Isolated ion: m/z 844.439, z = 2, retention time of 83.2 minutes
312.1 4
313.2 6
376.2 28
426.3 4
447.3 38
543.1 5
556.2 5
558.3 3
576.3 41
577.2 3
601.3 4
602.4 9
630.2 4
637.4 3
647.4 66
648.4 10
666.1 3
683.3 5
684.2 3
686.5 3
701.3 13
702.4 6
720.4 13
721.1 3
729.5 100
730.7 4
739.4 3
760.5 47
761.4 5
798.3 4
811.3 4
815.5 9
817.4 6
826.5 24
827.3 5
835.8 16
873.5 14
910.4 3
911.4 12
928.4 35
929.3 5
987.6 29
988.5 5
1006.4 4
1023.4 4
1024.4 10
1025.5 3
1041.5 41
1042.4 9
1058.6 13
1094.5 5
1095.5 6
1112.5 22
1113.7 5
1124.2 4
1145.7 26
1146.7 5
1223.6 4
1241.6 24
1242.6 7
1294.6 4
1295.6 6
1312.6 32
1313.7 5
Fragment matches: 376.2: y1 +K(tmt), 447.3: y2 +A, 576.3: y3 +E, 647.4: y4 +A, 760.5: y5 +L, 873.5: y6 +L, 987.6: y7 +N, 1058.6: y8 +A, 1145.7: y9 +S, 637.4: y10(2+) +Q, 729.5: y12(2+) +PS, 543.1: b5, 630.2: b6 +S, 701.3: b7 +A, 815.5: b8 +N, 928.4: b9 +L, 1041.5: b10 +L, 1112.5: b11 +A, 1241.6: b12 +E, 1312.6: b13 +A, 558.3: y3-18, 720.4: y12-18(2+), 683.3: b7-18, 798.3: b8-17, 910.4: b9-18, 911.4: b9-17, 1023.4: b10-18, 1024.4: b10-17, 1094.5: b11-18, 1095.5: b11-17, 1223.6: b12-18, 1294.6: b13-18, 1295.6: b13-17, 602.4: a6, 835.8: p-18(2+), 577.2: y3+i, 648.4: y4+i, 702.4: b7+i, 761.4: y5+i, 929.3: b9+i, 988.5: y7+i, 1025.5: b10-17+i, 1042.4: b10+i, 1113.7: b11+i, 1146.7: y9+i, 1242.6: b12+i, 1313.7: b13+i
Proposed peptide: DDPSQSANLLAEAK(tmt) (confidence 0.99)
Modified residues: a TMT 6/10/11-plex tag on K14 | Molecular formula: C68[13C]4H119N18[15N]O27 | Monoisotopic mass: 1686.8627 Da | Intensity explained: 90% | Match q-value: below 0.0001 | Source protein: Immunoglobulin G-binding protein A (spa, P38507) | Protein's organism: Staphylococcus aureus | Precursor neutral mass: 1686.863 Da | Order not shown by the fragments: P3-S4

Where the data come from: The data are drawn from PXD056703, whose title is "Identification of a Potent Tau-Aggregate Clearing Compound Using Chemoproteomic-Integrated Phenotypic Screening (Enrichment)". The sample was prepared from Homo sapiens. Recorded for this sample: strain: SH-SY5Y; material: cell lysate; extract: streptavidin enrichment of probe-labelled proteins. The peptides result from digestion with trypsin. Recorded with CID fragmentation (instrument: Orbitrap Fusion Lumos). Low-resolution MS/MS; allow 0.5 m/z on fragment masses.